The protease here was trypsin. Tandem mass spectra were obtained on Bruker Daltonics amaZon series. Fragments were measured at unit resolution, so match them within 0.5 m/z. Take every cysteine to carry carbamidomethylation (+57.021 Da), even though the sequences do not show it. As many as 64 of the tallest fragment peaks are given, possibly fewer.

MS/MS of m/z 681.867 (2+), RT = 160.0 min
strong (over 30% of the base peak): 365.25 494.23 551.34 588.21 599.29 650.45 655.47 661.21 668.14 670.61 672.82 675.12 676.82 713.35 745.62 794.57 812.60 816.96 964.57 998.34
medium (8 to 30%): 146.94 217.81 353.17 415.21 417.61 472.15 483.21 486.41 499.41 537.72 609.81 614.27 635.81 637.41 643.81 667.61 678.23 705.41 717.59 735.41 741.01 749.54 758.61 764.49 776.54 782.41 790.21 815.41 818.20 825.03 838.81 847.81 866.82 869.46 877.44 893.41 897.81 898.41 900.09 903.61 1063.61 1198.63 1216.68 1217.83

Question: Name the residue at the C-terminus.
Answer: That is lysine (K).

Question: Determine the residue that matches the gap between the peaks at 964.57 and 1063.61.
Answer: That is a gap of 99.04, so it matches valine (V) (residue mass 99.07).

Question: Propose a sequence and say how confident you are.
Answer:
#1 ADLVSQVVGEFAK	very high

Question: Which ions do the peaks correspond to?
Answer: y1 at 146.94 | y3 at 365.25 | b5 at 486.41 | y4 at 494.23 | y5 at 551.34 | b6 at 614.27 | y6 at 650.45 | precursor-H2O^2+ at 672.82 | b7 at 713.35 | y7 at 749.54 | b8-H2O at 794.57 | b8 at 812.60 | b9 at 869.46 | y8 at 877.44 | y9 at 964.57 | b10 at 998.34 | y10 at 1063.61 | b12-H2O at 1198.63 | b12 at 1216.68 | b12 iso1 at 1217.83

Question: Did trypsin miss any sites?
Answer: No site was missed.